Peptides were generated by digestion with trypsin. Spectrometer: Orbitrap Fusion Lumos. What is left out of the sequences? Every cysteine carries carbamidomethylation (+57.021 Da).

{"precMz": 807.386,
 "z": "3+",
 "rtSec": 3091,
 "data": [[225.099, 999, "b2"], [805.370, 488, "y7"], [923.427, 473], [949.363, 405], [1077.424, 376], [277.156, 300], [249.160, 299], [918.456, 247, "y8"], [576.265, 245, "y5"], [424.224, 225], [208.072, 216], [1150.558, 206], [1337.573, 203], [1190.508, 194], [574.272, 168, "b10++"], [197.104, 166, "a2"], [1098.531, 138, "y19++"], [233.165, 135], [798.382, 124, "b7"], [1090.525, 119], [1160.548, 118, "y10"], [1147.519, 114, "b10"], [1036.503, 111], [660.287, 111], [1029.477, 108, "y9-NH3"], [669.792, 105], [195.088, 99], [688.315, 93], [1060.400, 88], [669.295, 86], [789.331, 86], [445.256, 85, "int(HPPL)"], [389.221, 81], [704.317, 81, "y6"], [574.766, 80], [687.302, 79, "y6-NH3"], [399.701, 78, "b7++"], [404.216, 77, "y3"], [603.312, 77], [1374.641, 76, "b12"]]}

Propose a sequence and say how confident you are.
{"SHPPLHEYADLNQLTQGDQEK": "99%"}

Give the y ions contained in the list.
y3, y5, y6, y7, y8, y10 and y19.